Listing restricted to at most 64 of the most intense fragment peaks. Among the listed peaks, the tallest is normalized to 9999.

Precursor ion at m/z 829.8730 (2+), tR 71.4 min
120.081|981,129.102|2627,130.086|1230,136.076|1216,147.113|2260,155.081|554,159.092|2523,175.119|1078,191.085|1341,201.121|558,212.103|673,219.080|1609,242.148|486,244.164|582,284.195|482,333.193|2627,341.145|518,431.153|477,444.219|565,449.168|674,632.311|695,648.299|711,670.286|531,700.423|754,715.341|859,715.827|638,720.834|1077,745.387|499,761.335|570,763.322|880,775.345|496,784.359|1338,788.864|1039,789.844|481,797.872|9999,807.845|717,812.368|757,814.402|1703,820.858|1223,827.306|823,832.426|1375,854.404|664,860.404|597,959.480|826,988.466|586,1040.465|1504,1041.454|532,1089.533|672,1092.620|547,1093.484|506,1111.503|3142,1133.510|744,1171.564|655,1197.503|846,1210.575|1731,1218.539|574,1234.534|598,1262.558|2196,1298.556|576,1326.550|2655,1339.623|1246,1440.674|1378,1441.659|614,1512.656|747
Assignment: M(ox)ATEVAADALGEEWK plus a sodium ion in place of a proton (+21.982 Da), site not determined
Confidence: fairly confident, 90%
Protein: Small ribosomal subunit protein eS6 (RPS6, P62753) | Residues: 32-46 | Organism: Homo sapiens | Precursor neutral mass: 1657.731 Da
Ions assigned:
| m/z | ion |
|---|---|
| 129.102 | y(1)-H2O |
| 130.086 | y(1)-NH3 |
| 147.113 | y(1) |
| 155.081 | b(2)-CH4SO |
| 159.092 | Imm-W |
| 191.085 | a(2) |
| 219.080 | b(2) |
| 242.148 | int. VAA |
| 333.193 | y(2) |
| 431.153 | b(4)-H2O |
| 444.219 | y(3)-H2O |
| 449.168 | b(4) |
| 648.299 | y(5) |
| 720.834 | y(13) 2+ |
| 763.322 | b(8)-CH4SO |
| 797.872 | precursor-CH4SO 2+ |
| 814.402 | y(7)-H2O |
| 820.858 | precursor-H2O 2+ |
| 832.426 | y(7) |
| 1040.465 | y(9) |
| 1093.484 | y(10)-H2O |
| 1111.503 | y(10) |
| 1133.510 | b(12)-CH4SO |
| 1197.503 | b(12) |
| 1210.575 | y(11) |
| 1262.558 | b(13)-CH4SO |
| 1298.556 | a(13) |
| 1326.550 | b(13) |
| 1339.623 | y(12) |
| 1440.674 | y(13) |

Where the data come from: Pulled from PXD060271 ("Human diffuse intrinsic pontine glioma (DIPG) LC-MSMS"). Origin (species): Homo sapiens. The sample: material: cells; extract: anti-Flag immunoprecipitation. Protein cleavage by trypsin. MS instrument: Q Exactive HF | fragmentation: HCD.